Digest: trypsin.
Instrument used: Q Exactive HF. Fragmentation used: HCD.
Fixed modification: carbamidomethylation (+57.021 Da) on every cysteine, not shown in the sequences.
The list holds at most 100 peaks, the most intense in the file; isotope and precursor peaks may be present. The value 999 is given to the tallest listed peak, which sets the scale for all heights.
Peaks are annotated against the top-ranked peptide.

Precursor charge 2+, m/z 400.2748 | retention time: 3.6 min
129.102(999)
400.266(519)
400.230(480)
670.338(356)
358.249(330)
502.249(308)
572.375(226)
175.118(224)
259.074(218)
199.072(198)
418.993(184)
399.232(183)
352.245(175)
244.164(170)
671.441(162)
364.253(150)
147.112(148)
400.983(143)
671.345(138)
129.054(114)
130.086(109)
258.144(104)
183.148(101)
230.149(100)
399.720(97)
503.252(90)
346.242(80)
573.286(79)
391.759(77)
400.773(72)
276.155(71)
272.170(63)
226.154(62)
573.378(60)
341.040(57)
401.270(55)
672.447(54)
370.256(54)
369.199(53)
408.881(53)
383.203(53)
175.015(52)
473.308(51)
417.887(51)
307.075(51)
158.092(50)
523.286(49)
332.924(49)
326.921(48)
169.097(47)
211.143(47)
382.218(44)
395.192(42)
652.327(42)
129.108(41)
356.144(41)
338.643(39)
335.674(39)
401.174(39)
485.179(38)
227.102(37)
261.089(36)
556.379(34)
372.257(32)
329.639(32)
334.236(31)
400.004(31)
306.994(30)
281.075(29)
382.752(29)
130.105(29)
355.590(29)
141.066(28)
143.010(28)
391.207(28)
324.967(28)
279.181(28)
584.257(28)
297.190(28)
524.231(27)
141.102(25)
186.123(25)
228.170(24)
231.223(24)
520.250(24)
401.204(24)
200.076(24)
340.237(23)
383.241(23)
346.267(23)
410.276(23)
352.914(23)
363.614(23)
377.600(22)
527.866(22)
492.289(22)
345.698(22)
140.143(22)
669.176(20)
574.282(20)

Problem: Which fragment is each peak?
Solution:
129.102  y1-18
130.086  y1-17
130.105  y1-18 M+1
147.112  y1
211.143  b2-17
226.154  y2-18
228.170  b2
244.164  y2
372.257  y3
391.759  p-17(2+)
410.276  b4-18
473.308  y4
556.379  b5
572.375  y5
573.378  y5 M+1
671.441  y6
672.447  y6 M+1

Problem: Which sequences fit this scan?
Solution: KVVTKPK
ID confidence: 0.90
Also possible: none

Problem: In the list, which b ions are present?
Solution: b2 and b5.

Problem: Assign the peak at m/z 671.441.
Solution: The peak at m/z 671.441 belongs to y6, i.e. the last 6 residues (VVTKPK), charge 1+.